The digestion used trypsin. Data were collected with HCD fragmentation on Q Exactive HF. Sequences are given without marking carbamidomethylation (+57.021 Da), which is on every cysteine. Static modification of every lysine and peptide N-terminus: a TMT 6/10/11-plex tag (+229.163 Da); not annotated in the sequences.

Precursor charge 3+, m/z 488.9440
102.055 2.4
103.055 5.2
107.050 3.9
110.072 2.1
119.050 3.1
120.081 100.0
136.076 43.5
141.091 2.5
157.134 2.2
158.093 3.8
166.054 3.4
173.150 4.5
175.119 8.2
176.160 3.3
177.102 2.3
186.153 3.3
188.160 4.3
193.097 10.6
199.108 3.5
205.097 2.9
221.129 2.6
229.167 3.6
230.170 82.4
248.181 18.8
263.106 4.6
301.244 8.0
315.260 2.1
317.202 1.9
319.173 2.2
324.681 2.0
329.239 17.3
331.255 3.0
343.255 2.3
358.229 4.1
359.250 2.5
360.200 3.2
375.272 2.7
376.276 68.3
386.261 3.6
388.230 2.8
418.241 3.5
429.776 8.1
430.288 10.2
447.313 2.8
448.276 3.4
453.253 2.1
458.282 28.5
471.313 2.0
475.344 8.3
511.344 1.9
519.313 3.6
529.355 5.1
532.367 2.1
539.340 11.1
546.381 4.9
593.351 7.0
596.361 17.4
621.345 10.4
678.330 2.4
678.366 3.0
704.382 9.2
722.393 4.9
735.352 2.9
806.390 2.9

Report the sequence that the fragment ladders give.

Precursor record: m/z 488.9440 | charge 3+ | neutral mass 1463.810 Da.

y series, read from the C-terminus, starting from water plus a proton (19.018):
y1 376.276: +357.258 = K(+229.16)
y2 539.340: +163.064 = Y
y3 596.361: +57.021 = G
What is left from the last y ion to MH+: 868.46 = residues not identified by this step

The b ions, taken from the N-terminus, build up from a proton (1.007):
b1 329.239: +328.232 = V with the terminal +229.16
b2 458.282: +129.043 = E
b3 621.345: +163.063 = Y
b4 722.393: +101.048 = T

Between the cleavages of b 722.393 and y 596.361, by the precursor mass: 147.07 = F

Peptide: VEYTFGYK | calculated mass: 1463.807 Da.

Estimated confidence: very strong, 99%
Labelled peaks:
- 376.276: y1 +K
- 539.340: y2 +Y
- 596.361: y3 +G
- 329.239: b1 +V
- 458.282: b2 +E
- 621.345: b3 +Y
- 722.393: b4 +T
- 359.250: y1-NH3
- 704.382: b4-H2O
- 301.244: a1
- 430.288: a2
- 593.351: a3
- 177.102: internal FG-CO
- 205.097: internal FG
- 102.055: Imm-E
- 120.081: Imm-F
- 136.076: Imm-Y
- 230.170: intact tag